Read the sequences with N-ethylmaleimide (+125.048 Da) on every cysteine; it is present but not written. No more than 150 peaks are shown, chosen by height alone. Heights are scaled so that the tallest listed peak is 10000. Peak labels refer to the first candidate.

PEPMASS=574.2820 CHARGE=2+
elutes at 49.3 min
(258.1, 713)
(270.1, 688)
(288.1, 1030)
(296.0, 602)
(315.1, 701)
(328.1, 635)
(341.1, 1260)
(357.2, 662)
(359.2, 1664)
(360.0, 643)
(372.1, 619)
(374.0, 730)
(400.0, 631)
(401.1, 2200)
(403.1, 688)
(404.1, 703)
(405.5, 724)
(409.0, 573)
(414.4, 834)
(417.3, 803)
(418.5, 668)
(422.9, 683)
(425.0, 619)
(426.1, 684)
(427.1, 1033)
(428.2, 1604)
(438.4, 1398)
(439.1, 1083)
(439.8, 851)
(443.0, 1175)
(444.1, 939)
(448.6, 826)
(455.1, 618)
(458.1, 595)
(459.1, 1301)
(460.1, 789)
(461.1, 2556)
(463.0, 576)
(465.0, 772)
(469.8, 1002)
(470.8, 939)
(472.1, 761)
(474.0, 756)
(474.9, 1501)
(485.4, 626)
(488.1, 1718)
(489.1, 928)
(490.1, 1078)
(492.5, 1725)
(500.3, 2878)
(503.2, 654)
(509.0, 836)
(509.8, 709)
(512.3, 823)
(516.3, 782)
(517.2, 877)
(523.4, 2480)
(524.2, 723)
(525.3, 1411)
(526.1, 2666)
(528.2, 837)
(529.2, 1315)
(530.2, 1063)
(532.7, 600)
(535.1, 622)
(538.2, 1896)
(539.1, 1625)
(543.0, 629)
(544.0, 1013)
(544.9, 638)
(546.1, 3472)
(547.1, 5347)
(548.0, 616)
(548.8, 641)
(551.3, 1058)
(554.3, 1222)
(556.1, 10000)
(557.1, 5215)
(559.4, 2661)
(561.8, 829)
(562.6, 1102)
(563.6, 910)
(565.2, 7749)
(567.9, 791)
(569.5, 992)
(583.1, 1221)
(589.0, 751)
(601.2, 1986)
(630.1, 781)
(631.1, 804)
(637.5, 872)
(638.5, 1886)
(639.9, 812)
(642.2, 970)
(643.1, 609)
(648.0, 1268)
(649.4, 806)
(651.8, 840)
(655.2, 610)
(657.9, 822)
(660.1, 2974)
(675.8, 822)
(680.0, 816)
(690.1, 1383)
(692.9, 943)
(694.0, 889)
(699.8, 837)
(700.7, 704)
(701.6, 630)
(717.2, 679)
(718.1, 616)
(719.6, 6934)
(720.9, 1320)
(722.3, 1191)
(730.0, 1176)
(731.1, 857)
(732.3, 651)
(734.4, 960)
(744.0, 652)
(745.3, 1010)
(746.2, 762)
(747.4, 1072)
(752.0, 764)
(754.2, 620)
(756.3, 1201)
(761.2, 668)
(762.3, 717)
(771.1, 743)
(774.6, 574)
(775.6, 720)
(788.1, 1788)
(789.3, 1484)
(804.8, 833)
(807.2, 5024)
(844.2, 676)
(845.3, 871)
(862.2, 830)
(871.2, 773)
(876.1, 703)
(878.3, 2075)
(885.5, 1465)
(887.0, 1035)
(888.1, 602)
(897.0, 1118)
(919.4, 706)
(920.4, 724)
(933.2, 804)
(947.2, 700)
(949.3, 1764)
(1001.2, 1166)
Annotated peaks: 403.1 = y2 +CR, 490.1 = y3 +S, 547.1 = y4 +G, 660.1 = y5 +L, 807.2 = y6 +F, 878.3 = y7 +A, 949.3 = y8 +A, 341.1 = b4, 488.1 = b5 +F, 601.2 = b6 +L, 745.3 = b8 +GS, 472.1 = y3-H2O, 565.2 = parent-H2O++, 548.0 = y4 isotope
Top hit: TPAAFLGSCR
P(correct): 0.99
PTMs: only the fixed ones
Formula: C50H78N14O15S
Explained intensity: 18%
Observed mass: 1146.549 Da

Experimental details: The sample was digested using trypsin. Spectra were recorded on Orbitrap Fusion Lumos using CID fragmentation. MS2 resolution: low (0.5 m/z tolerance).